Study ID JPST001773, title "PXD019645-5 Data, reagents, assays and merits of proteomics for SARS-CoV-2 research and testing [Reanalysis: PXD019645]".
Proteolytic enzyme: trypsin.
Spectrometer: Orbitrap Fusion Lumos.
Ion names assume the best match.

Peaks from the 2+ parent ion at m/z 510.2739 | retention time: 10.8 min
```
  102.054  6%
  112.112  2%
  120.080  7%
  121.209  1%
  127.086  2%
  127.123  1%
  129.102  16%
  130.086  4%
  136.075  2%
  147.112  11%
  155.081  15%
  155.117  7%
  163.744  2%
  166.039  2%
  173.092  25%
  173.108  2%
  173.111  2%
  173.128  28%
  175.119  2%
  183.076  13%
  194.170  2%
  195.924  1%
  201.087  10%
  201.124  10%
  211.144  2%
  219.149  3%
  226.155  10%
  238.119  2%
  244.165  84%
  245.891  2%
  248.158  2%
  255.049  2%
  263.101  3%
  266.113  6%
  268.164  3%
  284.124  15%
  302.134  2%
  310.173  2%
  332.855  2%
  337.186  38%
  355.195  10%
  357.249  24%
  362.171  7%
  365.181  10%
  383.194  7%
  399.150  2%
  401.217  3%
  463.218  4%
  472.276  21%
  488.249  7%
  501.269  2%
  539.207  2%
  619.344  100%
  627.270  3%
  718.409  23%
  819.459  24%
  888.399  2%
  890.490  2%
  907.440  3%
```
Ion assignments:
ion	m/z
y1	147.112
y2	244.165
y3	357.249
y4	472.276
y5	619.344
y5++	310.173
y6	718.409
y7	819.459
y8	890.490
b2	201.087
b3	302.134
y1-H2O	129.102
y1-NH3	130.086
y2-H2O	226.155
b2-H2O	183.076
b3-H2O	284.124
b4-H2O	383.194
a1	102.054
a2	173.092
precursor-H2O++	501.269
internal TV-CO	173.128
internal TV	201.124
internal LP	211.144
internal FD	263.101
internal VFD	362.171
internal TVFD	463.218
immonium F	120.080
Sequence: EATVFDLPK (confident)
Modifications: none; Calculated mass: 1018.5335 Da; Precursor mass error: -0.3 ppm; Explained intensity: 76%; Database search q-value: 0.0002